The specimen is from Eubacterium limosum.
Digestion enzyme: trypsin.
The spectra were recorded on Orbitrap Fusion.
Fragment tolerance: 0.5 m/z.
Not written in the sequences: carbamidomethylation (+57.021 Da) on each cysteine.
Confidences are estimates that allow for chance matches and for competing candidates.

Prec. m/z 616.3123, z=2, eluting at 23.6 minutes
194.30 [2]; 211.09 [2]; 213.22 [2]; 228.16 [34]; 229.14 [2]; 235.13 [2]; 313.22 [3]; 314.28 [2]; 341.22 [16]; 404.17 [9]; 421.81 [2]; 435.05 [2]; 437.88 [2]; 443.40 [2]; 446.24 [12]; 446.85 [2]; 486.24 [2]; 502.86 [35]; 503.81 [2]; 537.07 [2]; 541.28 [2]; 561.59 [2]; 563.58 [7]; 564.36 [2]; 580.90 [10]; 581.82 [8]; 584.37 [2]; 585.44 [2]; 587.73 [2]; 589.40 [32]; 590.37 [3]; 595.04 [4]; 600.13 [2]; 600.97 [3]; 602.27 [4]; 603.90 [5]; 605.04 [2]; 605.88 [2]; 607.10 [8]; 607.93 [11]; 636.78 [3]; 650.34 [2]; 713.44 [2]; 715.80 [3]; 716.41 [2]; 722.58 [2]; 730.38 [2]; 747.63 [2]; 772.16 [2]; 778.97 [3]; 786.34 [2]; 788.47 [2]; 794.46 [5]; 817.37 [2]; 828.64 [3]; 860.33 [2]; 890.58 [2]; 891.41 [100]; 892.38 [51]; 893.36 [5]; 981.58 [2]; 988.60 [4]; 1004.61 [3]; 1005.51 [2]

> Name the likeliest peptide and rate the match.
LNIPGM[Oxidation]SVCPK
Confidence: almost certain

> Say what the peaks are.
228.16 b2, 313.22 a3, 341.22 b3, 404.17 y3, 446.24 y8^2, 502.86 y9^2, 794.46 y7, 828.64 b8, 891.41 y8, 892.38 y8 M+1, 988.60 b9, 1004.61 y9